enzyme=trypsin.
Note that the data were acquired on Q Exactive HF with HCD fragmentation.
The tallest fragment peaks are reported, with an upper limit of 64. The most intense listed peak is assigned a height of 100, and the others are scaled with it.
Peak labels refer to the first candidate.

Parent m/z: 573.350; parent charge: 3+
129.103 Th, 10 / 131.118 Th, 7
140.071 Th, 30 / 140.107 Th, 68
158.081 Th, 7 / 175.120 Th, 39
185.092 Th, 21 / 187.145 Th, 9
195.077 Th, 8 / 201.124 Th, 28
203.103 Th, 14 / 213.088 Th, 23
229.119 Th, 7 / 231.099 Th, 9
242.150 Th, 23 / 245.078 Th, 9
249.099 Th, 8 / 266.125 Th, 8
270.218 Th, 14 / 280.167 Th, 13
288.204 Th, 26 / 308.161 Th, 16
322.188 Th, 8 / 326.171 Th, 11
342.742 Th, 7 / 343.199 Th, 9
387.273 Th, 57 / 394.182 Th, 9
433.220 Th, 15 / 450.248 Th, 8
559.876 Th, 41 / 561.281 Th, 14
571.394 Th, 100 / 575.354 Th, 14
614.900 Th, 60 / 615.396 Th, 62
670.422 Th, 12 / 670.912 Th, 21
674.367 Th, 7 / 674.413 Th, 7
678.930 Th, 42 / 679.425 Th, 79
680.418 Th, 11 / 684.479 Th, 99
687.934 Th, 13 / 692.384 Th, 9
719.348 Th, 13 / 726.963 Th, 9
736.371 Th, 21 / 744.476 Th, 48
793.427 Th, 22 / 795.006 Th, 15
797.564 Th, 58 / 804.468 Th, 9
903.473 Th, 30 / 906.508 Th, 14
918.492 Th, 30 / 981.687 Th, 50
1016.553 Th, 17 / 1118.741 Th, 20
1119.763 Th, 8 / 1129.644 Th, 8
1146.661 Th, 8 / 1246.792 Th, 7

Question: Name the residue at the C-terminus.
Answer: Arginine (R)

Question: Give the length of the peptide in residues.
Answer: Number of residues: 13.

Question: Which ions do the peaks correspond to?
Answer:
175.120  y1+
288.204  y2+
387.273  y3+
571.394  y4+
684.479  y5+
342.742  y5++
797.564  y6+
981.687  y7+
1118.741  y8+
559.876  y8++
687.934  y10++
744.476  y11++
795.006  y12++
231.099  b2+
615.396  y9-NH3++
679.425  y10-NH3++
213.088  b2-H2O+
326.171  b3-H2O+
719.348  b6-H2O+
903.473  b7-H2O+
1016.553  b8-H2O+
1129.644  b9-H2O+
203.103  a2+
242.150  int(LQ)
266.125  int(QH)
322.188  int(HK(+56.03))
343.199  int(TLQ)
394.182  int(QQH)
450.248  int(QHK(+56.03))

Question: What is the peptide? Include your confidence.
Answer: ETLQQHK(+56.03)LLK(+56.03)VIR
ID confidence: high

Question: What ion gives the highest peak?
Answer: mz=571.394; ion=y4+; description=the last 4 residues (KVIR), charge 1+

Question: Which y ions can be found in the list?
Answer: y1, y2, y3, y4, y5, y6, y7, y8, y10, y11 and y12.